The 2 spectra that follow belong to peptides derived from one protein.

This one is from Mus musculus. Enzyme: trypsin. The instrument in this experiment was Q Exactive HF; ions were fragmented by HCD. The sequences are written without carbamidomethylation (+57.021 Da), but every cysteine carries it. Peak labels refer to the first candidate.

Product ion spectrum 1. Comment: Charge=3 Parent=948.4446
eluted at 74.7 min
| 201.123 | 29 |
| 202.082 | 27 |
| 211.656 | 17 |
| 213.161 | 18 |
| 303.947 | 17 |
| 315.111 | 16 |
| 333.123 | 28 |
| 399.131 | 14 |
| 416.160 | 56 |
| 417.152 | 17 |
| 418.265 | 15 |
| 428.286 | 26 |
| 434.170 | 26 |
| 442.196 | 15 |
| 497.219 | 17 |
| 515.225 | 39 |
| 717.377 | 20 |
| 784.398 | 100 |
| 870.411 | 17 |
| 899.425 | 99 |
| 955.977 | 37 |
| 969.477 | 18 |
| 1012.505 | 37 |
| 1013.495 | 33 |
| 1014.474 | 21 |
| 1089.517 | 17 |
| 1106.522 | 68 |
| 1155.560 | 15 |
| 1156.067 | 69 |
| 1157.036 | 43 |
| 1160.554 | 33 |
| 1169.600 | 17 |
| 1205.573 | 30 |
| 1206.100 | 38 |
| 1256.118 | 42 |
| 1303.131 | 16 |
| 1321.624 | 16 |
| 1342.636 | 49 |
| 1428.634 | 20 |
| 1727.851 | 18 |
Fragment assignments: int. TV (201.123), b2 (202.082), b3-H2O (315.111), b3 (333.123), b4-H2O (416.160), b4 (434.170), b5-H2O (515.225), y6 (784.398), y7 (899.425), y17^2 (955.977), y8 (1012.505), y18^2 (1013.495), b9 (1089.517), y19^2 (1106.522), y20^2 (1156.067), y21^2 (1205.573), y22^2 (1256.118), y23^2 (1321.624), y12 (1342.636)
Shortlist:
1. NSMTVVWDRPTVDGGSEIN[Deamidated]GYFLER (prob. 0.99)

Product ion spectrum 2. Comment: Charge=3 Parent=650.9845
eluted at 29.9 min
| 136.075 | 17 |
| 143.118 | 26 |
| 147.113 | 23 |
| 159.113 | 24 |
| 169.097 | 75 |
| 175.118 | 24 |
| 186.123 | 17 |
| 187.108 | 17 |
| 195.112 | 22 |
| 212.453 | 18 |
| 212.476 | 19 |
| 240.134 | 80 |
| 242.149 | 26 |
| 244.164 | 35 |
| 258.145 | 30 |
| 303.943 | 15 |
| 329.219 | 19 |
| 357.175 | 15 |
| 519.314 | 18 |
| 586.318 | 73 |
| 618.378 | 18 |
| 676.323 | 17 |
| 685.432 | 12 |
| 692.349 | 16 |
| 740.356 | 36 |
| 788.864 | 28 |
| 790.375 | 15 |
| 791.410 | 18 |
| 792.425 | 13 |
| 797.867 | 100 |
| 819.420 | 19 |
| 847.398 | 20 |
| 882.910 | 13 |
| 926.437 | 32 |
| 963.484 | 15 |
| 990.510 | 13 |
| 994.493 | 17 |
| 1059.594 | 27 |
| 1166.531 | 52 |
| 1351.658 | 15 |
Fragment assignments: y1 (147.113), a2 (159.113), b2-H2O (169.097), int. GK (186.123), b2 (187.108), b3-H2O (240.134), b3 (258.145), y5 (519.314), y6 (618.378), y13^2 (676.323), y15^2 (740.356), y16-H2O^2 (788.864), y16^2 (797.867), y17^2 (847.398), y18^2 (882.910), y19^2 (926.437), y9 (994.493), y11 (1166.531), y13 (1351.658)
Shortlist:
1. VSAVN[Deamidated]GAGKGDSCEVTGTIK (prob. 0.99)

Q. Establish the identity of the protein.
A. Titin (Ttn, A2ASS6).